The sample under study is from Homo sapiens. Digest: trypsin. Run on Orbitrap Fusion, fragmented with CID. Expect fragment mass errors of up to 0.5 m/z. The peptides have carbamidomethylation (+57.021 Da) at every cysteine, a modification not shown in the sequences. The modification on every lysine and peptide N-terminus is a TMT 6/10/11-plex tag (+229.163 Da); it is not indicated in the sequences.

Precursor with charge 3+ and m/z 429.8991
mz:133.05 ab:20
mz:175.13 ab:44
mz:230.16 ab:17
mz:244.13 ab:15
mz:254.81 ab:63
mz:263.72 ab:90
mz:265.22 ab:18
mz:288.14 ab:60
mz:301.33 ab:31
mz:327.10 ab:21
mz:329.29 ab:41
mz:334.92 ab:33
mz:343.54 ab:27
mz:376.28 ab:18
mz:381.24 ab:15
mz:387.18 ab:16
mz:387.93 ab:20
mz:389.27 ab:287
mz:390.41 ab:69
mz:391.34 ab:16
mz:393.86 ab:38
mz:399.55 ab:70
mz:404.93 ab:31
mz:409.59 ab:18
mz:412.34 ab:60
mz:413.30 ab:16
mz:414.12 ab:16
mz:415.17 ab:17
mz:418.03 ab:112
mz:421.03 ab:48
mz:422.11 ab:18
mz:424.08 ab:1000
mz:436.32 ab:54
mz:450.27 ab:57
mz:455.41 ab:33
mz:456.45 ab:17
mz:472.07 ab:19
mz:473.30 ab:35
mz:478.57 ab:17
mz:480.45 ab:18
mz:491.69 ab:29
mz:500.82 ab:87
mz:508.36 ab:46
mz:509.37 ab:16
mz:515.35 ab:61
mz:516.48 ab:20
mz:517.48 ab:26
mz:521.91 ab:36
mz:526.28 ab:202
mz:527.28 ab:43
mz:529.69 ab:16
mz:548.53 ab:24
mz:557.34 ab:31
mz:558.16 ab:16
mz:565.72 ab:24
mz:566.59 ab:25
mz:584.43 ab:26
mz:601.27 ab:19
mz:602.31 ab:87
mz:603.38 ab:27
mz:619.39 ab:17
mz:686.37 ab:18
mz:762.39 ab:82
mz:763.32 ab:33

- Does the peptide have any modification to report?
  No, none to report.

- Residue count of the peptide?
  Residues: 8.

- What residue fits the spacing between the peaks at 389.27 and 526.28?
  Peak-to-peak difference 137.01; matches histidine (H), residue mass 137.06.

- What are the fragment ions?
  175.13 is y1; 263.72 is y4++; 288.14 is y2; 301.33 is a1; 329.29 is b1; 389.27 is y3; 390.41 is y3 M+1; 424.08 is prec-H2O+++; 450.27 is b5++; 500.82 is b6++; 515.35 is b2; 516.48 is b2 M+1; 526.28 is y4; 527.28 is y4 M+1; 557.34 is b7++; 584.43 is b3-H2O; 602.31 is b3; 603.38 is b3 M+1; 686.37 is y5; 762.39 is b4; 763.32 is b4 M+1

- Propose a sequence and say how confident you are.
  VWSCHTLR, confident, 99%

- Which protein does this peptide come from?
  NEDD4-like E3 ubiquitin-protein ligase WWP2 (WWP2, O00308), residues 85 to 92.

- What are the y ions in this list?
  y1, y2, y3, y4 and y5.

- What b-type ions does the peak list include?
  b1, b2, b3, b4, b5, b6 and b7.